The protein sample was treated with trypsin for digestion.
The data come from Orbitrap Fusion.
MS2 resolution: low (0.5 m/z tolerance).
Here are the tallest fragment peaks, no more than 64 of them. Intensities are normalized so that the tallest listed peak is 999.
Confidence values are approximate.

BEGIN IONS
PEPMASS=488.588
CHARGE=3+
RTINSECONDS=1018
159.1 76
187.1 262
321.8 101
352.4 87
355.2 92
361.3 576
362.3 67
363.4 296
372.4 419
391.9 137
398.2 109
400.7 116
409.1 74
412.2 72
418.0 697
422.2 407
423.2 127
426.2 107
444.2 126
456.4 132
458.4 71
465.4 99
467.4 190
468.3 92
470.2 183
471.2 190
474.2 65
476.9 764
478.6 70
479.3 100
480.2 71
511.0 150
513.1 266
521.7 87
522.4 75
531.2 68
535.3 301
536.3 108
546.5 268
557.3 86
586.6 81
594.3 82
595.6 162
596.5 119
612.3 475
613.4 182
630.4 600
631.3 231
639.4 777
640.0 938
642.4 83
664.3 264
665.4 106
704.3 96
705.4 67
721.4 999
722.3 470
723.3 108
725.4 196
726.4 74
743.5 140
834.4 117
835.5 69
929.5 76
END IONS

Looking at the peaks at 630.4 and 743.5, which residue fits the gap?
Taking the difference yields 113.1, in agreement with leucine or isoleucine (L/I), residue mass 113.1.

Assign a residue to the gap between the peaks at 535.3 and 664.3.
Measured gap 129.0 versus residue mass 129.0: a match to glutamate (E).

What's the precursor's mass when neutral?
(m/z − 1.00728) × 3 = 1462.742 Da.

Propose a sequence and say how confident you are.
GESVASVIGELMGKS - 99%

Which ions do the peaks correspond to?
y4: 422.2
y5: 535.3
y6: 664.3
y7: 721.4
y7++: 361.3
y8: 834.4
y8++: 418.0
y9++: 467.4
y10++: 511.0
y11++: 546.5
y13++: 639.4
b2: 187.1
b5: 444.2
b6: 531.2
b7: 630.4
b8: 743.5
b8++: 372.4
b9++: 400.7
b10: 929.5
b10++: 465.4
y7-H2O++: 352.4
y9-H2O++: 458.4
b4-H2O: 355.2
b5-H2O: 426.2
b7-H2O: 612.3
b8-H2O: 725.4
b8-H2O++: 363.4
b9-H2O++: 391.9
b10-H2O++: 456.4
a2: 159.1
y14++ or y7-NH3: 704.3
y4 iso1: 423.2
y5 iso1: 536.3
b7-H2O iso1: 613.4
b7 iso1: 631.3
y6 iso1: 665.4
y7 iso1: 722.3
b8-H2O iso1: 726.4
y8 iso1: 835.5

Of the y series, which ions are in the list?
y4, y5, y6, y7, y8, y9, y10, y11 and y13.

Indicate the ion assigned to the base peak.
For m/z 721.4, the assignment is y7: the last 7 residues (GELMGKS), charge 1+.

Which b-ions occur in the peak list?
b2, b5, b6, b7, b8, b9 and b10.

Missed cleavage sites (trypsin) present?
missed=1; after K14.